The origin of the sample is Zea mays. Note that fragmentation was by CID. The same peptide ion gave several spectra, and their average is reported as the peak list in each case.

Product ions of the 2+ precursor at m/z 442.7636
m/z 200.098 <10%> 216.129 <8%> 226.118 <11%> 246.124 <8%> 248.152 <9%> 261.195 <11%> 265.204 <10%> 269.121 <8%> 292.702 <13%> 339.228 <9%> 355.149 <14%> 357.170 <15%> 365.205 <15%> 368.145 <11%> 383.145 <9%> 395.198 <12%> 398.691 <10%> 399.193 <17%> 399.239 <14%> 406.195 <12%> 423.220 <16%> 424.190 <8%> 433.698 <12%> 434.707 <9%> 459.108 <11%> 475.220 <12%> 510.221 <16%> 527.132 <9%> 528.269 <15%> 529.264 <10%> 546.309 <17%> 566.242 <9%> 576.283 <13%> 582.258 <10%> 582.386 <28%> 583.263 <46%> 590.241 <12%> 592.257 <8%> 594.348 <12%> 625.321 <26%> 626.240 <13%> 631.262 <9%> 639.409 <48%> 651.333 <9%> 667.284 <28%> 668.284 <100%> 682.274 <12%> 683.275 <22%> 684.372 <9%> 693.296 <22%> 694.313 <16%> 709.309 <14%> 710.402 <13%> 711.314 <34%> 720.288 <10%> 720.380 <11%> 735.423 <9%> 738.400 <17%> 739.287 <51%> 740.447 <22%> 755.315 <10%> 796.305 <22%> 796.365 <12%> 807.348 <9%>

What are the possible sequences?
SGTGPKPIK
Assignment confidence: 99%

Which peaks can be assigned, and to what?
339.228 -> y3-H2O | 399.239 -> y8^2+ | 528.269 -> b6 | 529.264 -> b6 isotope | 582.386 -> y5 | 625.321 -> b7 | 639.409 -> y6 | 710.402 -> a8 | 720.380 -> b8-H2O | 738.400 -> b8 | 740.447 -> y7

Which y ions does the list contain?
y5, y6, y7 and y8.

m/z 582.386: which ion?
The signal at m/z 582.386 corresponds to y5, namely the last 5 residues (PKPIK), charge 1+.

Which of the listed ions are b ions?
b6, b7 and b8.